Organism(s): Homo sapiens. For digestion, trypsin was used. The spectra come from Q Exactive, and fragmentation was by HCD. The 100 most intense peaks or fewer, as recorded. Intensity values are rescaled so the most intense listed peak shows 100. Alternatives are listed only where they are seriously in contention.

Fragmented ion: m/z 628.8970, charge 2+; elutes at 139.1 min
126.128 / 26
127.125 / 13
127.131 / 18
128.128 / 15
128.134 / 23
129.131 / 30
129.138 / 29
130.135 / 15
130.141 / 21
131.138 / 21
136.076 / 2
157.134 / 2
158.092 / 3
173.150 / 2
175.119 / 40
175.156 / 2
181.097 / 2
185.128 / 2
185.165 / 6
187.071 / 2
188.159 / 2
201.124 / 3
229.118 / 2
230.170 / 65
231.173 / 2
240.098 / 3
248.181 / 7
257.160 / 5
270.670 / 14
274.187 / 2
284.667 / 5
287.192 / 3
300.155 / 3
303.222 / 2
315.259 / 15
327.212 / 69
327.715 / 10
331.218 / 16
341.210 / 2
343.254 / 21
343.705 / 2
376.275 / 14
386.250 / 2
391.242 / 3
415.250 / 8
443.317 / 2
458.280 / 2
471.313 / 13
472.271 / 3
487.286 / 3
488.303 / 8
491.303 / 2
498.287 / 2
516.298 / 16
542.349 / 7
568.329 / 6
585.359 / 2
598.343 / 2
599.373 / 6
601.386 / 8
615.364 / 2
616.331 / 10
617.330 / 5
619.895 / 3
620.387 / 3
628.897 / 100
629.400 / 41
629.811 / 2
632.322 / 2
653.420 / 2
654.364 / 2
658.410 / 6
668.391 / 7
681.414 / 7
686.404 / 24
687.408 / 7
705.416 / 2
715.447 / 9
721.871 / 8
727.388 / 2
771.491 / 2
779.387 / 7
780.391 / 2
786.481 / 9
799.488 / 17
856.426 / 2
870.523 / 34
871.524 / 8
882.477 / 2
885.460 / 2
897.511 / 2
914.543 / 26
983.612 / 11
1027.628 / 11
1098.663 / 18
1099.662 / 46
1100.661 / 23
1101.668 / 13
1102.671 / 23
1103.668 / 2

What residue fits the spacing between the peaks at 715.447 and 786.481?
The peaks are 71.034 apart, matching alanine (A) with residue mass 71.037.

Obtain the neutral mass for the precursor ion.
1255.779 Da, calculated as (m/z − 1.00728) × 2.

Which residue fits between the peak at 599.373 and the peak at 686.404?
Measured gap 87.031 versus residue mass 87.032: a match to serine (S).

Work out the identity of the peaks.
m/z 175.119: y1 +R
m/z 274.187: y2 +V
m/z 715.447: y7
m/z 786.481: y8 +A
m/z 914.543: y9 +Q
m/z 343.254: b1 +[TMT6plex]-L
m/z 471.313: b2 +Q
m/z 542.349: b3 +A
m/z 599.373: b4 +G
m/z 686.404: b5 +S
m/z 799.488: b6 +I
m/z 870.523: b7 +A
m/z 983.612: b8 +I
m/z 158.092: y1-17
m/z 257.160: y2-17
m/z 897.511: y9-17
m/z 668.391: b5-18
m/z 315.259: a1
m/z 443.317: a2
m/z 658.410: a5
m/z 771.491: a6
m/z 619.895: p-18^2
m/z 620.387: p-17^2
m/z 628.897: p^2
m/z 230.170: tag ion
m/z 126.128: reporter
m/z 127.125: reporter
m/z 127.131: reporter
m/z 128.128: reporter
m/z 128.134: reporter
m/z 129.131: reporter
m/z 129.138: reporter
m/z 130.135: reporter
m/z 130.141: reporter
m/z 131.138: reporter
m/z 231.173: tag ion isotope
m/z 629.400: p^2 isotope
m/z 687.408: b5 isotope
m/z 871.524: b7 isotope

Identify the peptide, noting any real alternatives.
[TMT6plex]-LQAGSIAIVR - 0.99

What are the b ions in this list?
b1, b2, b3, b4, b5, b6, b7 and b8.

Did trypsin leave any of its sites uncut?
No missed cleavages.